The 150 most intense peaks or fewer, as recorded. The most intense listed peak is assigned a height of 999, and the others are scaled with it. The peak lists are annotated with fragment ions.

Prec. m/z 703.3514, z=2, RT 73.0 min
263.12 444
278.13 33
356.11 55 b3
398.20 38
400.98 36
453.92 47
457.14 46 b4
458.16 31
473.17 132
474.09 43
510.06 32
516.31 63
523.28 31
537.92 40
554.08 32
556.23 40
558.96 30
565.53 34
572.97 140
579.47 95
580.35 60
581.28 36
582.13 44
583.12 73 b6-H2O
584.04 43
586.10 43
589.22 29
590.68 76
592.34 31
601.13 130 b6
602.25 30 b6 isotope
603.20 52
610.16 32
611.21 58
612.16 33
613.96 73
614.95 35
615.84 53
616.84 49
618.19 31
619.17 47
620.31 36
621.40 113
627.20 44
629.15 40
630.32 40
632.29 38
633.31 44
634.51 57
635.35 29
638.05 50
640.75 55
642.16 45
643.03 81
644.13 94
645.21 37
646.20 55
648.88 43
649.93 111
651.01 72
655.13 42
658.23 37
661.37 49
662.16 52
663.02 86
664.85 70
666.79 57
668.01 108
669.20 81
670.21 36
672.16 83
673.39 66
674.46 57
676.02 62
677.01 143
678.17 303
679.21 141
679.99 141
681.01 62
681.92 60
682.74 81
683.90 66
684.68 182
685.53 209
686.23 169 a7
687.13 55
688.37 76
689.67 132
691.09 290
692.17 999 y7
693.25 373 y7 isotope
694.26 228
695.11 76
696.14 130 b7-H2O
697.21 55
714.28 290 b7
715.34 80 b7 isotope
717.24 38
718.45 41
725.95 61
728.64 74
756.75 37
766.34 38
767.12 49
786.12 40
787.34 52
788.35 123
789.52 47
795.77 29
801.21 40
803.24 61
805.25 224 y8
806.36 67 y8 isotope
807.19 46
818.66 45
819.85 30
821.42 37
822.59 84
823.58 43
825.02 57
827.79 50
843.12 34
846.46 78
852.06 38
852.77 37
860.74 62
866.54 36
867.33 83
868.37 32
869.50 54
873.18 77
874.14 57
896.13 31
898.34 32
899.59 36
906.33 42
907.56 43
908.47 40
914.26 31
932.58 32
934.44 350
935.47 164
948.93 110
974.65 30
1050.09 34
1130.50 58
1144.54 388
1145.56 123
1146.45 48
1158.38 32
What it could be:
1. NQLTGSIPDSFGGL	90%
PTMs: none
Precursor mass error: -0.2 ppm
Share of listed intensity explained: 21%
Backbone bonds with an ion: 4 of 13

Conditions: Digestion protease: trypsin. These are CID spectra. Fragments were measured at unit resolution, so match them within 0.5 m/z.